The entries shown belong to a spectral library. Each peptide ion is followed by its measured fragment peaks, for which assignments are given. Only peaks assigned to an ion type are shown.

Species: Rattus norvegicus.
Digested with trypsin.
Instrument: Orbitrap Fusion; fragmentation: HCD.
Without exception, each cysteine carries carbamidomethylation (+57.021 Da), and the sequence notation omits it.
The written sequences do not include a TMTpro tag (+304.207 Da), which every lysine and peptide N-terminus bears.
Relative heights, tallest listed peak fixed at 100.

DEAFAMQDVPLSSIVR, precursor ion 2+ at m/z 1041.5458
1212.549; 24 "b8" | 1113.624; 15 "y10" | 1033.038; 22 "precursor-NH3^2+" | 870.540; 98 "y8" |
838.425; 29 "b5" | 771.472; 37 "y7" | 767.389; 34 "b4" | 754.445; 16 "y7-NH3" |
620.321; 36 "b3" | 549.284; 40 "b2" | 521.289; 17 "a2" | 474.302; 15 "y4" |
420.241; 67 "b1" | 305.214; 100 "tag ion" | 298.176; 19 "internal-PLS" | 175.119; 85 "y1" |
120.081; 39 "imm. F"
Certainty: near certain

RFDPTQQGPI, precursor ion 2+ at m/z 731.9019
1234.647; 16 "b8" | 1206.653; 10 "a8" | 1177.627; 13 "b7" | 1149.633; 18 "a7" |
1049.569; 16 "b6" | 1021.575; 11 "a6" | 921.512; 5 "b5" | 904.484; 7 "b5-NH3" |
903.500; 5 "b5-H2O" | 740.393; 9 "y7" | 723.410; 100 "b3" | 706.384; 31 "b3-NH3" |
617.828; 32 "b8^2+" | 608.384; 5 "b2" | 589.317; 25 "b7^2+" | 525.288; 17 "b6^2+" |
461.315; 10 "b1" | 461.259; 6 "b5^2+" | 455.225; 8 "internal-PTQQ" | 396.224; 8 "y4-H2O" |
327.166; 6 "internal-PTQ" | 309.156; 6 "internal-PTQ-H2O" | 305.214; 6 "tag ion" | 286.176; 19 "y3" |
257.124; 7 "internal-QQ" | 229.155; 91 "y2" | 155.081; 21 "internal-GP"
Certainty: near certain